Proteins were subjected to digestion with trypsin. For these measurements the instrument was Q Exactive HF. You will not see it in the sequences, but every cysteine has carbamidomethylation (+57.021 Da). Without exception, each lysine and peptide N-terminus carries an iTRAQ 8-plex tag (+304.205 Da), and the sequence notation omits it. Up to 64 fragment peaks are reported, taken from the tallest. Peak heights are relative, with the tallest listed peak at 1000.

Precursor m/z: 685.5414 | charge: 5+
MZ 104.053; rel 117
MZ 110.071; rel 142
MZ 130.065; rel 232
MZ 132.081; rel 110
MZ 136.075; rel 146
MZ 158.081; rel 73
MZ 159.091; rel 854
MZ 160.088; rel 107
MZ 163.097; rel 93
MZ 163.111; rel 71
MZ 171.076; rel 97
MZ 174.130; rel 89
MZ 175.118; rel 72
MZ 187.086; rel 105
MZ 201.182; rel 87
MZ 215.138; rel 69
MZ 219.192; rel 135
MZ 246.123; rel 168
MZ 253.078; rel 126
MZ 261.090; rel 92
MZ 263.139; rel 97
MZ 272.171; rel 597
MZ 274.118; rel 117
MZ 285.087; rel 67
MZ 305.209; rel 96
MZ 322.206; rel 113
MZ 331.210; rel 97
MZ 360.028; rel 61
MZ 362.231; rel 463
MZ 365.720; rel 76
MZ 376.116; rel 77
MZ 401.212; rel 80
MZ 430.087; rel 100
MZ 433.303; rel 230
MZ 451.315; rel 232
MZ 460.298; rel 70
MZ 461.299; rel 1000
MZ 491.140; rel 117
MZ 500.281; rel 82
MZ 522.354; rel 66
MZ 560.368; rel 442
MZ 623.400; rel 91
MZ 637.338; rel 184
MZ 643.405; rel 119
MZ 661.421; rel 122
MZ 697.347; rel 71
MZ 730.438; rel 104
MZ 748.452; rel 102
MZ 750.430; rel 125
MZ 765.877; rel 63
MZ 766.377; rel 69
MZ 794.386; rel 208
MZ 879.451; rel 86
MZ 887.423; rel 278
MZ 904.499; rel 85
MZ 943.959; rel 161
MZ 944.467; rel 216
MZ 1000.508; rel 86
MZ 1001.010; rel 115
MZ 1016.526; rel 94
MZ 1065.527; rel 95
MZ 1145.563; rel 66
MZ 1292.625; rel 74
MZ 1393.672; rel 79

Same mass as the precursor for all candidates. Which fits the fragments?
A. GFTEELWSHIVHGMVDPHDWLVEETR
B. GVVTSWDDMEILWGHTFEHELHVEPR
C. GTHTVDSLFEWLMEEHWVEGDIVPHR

GVVTSWDDMEILWGHTFEHELHVEPR, candidate B.

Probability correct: 0.99
Peak assignments: M immonium at 104.053, H immonium at 110.071, W immonium at 159.091, y1 at 175.118, internal SW-CO at 246.123, internal ME at 261.090, y2 at 272.171, internal SW at 274.118, b1 at 362.231, internal DME at 376.116, y3 at 401.212, a2 at 433.303, b2 at 461.299, internal DDME at 491.140, y4 at 500.281, b3 at 560.368, y5 at 637.338, b4-H2O at 643.405, b4 at 661.421, y11(2+) at 697.347, b5-H2O at 730.438, b5 at 748.452, y6 at 750.430, y12(2+) at 765.877, y12(2+) iso1 at 766.377, y13(2+) at 794.386, y14(2+) at 887.423, y15(2+) at 943.959, y15(2+) iso1 at 944.467, y16(2+) at 1000.508, y16(2+) iso1 at 1001.010, y8 at 1016.526, y9 at 1145.563, y10 at 1292.625, y11 at 1393.672